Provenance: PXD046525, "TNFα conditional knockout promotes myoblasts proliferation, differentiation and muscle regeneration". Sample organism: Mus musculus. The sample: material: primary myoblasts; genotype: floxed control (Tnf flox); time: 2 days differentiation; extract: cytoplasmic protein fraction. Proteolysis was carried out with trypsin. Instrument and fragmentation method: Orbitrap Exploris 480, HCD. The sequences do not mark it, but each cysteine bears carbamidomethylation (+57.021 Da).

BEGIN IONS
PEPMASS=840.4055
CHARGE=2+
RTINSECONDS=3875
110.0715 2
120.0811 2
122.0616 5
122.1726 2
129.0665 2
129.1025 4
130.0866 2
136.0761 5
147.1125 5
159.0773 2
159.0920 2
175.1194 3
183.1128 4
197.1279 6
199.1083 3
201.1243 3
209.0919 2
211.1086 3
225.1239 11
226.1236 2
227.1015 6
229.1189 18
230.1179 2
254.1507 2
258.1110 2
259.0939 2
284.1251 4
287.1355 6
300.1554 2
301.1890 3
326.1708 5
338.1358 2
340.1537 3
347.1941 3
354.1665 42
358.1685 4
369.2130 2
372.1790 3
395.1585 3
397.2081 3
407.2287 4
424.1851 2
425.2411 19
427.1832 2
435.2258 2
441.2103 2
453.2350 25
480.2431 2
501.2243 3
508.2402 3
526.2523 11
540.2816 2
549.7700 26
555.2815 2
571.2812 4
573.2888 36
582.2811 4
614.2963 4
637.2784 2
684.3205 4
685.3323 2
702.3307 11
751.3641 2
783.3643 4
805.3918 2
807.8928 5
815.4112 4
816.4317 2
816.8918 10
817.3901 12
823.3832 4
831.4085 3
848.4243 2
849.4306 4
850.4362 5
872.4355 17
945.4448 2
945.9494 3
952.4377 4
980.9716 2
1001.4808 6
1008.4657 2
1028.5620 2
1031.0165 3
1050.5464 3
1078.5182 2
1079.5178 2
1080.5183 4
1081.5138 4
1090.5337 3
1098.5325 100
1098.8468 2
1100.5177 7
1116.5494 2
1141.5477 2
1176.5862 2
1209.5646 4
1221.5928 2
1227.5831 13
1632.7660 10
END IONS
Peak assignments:
- y1, 147.1125
- y3, 347.1941
- y5, 573.2888
- y6, 702.3307
- y7, 815.4112
- y8, 872.4355
- y9, 1001.4808
- y10, 1098.5325
- y10++, 549.7700
- y11, 1227.5831
- y11++, 614.2963
- b2, 225.1239
- b3, 354.1665
- b4, 453.2350
- b5, 582.2811
- y1-H2O, 129.1025
- y1-NH3, 130.0866
- y5-H2O, 555.2815
- y6-H2O, 684.3205
- y10-H2O, 1080.5183
- y10-NH3, 1081.5138
- y11-H2O, 1209.5646
- b4-H2O, 435.2258
- a2, 197.1279
- a3, 326.1708
- a4, 425.2411
- internal EP-CO, 199.1083
- internal EV-CO, 201.1243
- internal EP-H2O, 209.0919
- internal EV-H2O, 211.1086
- internal EP, 227.1015
- internal EV, 229.1189
- internal PEG, 284.1251
- internal EGL, 300.1554
- internal PEGL, 397.2081
- internal EPEA, 427.1832
- internal PEGLE, 526.2523
Candidate: (-17.03)-QLEVEPEGLEPEAEK
Assignment confidence: 0.99
Other candidates: -
Chemical formula: C73H114N16O29
Calculated monoisotopic mass: 1678.7938 Da
Intensity explained: 68%
Protein: Lon protease homolog, mitochondrial (Lonp1, Q8CGK3)
Position in protein: 207-221
Neutral mass: 1678.796 Da
Order not fixed by the main ion series: Q1-L2, P11-E12, A13-E14